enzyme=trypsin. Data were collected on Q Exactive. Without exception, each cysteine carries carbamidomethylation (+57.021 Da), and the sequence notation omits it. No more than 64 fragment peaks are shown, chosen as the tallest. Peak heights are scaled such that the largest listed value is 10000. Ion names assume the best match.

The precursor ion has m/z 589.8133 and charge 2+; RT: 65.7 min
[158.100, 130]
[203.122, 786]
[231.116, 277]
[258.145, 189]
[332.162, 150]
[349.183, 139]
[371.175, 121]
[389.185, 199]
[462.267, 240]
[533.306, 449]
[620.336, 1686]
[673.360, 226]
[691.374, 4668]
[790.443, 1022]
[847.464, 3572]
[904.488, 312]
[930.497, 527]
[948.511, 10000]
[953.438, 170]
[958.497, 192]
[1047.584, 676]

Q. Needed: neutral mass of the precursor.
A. It comes to 1177.612 Da, via (m/z − 1.00728) × 2.

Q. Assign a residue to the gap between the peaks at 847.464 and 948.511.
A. The distance between the peaks is 101.047, which fits the residue mass of threonine (T), 101.048.

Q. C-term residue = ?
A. Arginine (R).

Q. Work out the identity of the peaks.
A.
- 203.122: a2
- 231.116: b2
- 258.145: int(VTG)
- 332.162: b3
- 349.183: y3
- 371.175: b4-H2O
- 389.185: b4
- 462.267: y4
- 533.306: y5
- 620.336: y6
- 673.360: y7-H2O
- 691.374: y7
- 790.443: y8
- 847.464: y9
- 930.497: y10-H2O
- 948.511: y10
- 1047.584: y11

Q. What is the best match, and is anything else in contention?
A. MVTGVASALSSR - very high

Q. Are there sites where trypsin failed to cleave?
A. Count: 0.

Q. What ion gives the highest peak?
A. Ion: y10. m/z: 948.511. Corresponds to the last 10 residues (TGVASALSSR), charge 1+.

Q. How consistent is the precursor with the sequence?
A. -0.4 ppm, based on a calculated m/z of 589.8135.

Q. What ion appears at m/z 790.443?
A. The peak at m/z 790.443 is assigned to y8, which represents the last 8 residues (VASALSSR), charge 1+.